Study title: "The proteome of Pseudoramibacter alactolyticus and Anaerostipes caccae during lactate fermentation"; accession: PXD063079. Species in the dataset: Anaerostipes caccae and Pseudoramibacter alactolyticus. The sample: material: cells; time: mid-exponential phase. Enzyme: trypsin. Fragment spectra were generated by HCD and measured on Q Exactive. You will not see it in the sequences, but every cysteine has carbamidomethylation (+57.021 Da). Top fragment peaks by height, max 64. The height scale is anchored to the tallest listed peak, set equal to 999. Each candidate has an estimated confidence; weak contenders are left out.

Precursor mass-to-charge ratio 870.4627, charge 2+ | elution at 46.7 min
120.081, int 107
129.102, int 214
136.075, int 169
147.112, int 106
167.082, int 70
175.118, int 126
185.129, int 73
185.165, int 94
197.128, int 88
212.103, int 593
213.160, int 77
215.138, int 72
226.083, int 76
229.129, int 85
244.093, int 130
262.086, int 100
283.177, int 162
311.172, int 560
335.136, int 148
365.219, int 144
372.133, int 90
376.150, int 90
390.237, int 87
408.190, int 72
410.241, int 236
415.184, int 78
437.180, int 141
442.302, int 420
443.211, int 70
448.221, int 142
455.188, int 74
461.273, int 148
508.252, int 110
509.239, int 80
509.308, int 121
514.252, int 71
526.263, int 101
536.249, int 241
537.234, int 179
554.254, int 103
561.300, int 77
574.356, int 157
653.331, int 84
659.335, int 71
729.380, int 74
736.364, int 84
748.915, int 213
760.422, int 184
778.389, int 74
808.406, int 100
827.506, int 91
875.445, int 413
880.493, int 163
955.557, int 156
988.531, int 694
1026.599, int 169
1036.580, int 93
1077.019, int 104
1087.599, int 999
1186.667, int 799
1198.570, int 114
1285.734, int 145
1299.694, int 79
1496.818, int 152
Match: ENPNVVVLDADLAAATK
Match probability: 0.99
Other possibilities: nothing close
Modifications: none; Molecular formula: C75H126N20O27; Monoisotopic mass: 1738.9101 Da; Precursor error: +0.4 ppm; Explained intensity: 65%; Species: Anaerostipes caccae
Marked peaks: 1087.599 -> y11, 1186.667 -> y12, 988.531 -> y10, 212.103 -> NP internal, 311.172 -> PNV internal, 875.445 -> y9, 536.249 -> b5-H2O, 410.241 -> PNVV internal, 129.102 -> y1-H2O, 748.915 -> y15²⁺, 760.422 -> y8, 537.234 -> b5-NH3, 574.356 -> y6, 1496.818 -> y15, 461.273 -> y5, 1285.734 -> y13, 437.180 -> b4-H2O, 244.093 -> b2, 509.308 -> PNVVV internal, 147.112 -> y1, 554.254 -> b5, 526.263 -> a5, 185.165 -> VL-CO internal, 390.237 -> y4, 653.331 -> b6, 415.184 -> LDAD internal, 213.160 -> VL internal, 226.083 -> b2-H2O, 455.188 -> b4, 185.129 -> LA internal